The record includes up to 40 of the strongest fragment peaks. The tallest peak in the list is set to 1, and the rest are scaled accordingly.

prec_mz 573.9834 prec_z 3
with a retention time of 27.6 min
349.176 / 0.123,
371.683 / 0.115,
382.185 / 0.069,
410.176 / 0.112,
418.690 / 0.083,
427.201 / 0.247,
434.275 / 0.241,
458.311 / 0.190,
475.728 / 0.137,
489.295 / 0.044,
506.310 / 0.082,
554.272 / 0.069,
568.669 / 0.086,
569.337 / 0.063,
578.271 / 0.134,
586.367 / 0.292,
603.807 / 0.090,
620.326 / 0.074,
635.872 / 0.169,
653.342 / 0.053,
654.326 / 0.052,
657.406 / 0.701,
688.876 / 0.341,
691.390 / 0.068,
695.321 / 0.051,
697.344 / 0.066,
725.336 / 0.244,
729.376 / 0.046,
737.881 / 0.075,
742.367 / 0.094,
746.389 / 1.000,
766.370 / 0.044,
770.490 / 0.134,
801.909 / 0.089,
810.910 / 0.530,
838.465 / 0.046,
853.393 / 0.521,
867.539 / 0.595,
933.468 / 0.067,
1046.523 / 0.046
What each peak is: y6 = 657.406; y8 = 867.539; b8 = 853.393; y5 = 586.367; b8++ = 427.201; b7 = 725.336; y8++ = 434.275; y4 = 458.311; b9++ = 475.728; y7 = 770.490; b6 = 578.271; b4 = 410.176; b8-NH3++ = 418.690; a4 = 382.185; a7 = 697.344; y5-NH3 = 569.337
Possible identities:
#1 SANHPAFQPLAQGLLR, 99%
Calculated monoisotopic mass: 1718.9216 Da
Share of listed intensity explained: 53%
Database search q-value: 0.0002
From protein: Homogentisate 1,2-dioxygenase (hmgA, Q1D8L9)
Position in protein: 73-88
Species: Myxococcus xanthus
Neutral mass: 1718.928 Da
Stretches of unproven order: S1-H4, P5-A6, G13-R16

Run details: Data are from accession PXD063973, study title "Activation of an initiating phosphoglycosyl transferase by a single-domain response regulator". The sample derives from Myxococcus xanthus DK 1622. Sample details: strain: DK1622 background; material: cells. The digesting enzyme was trypsin. Measured on Orbitrap Exploris 480 (HCD).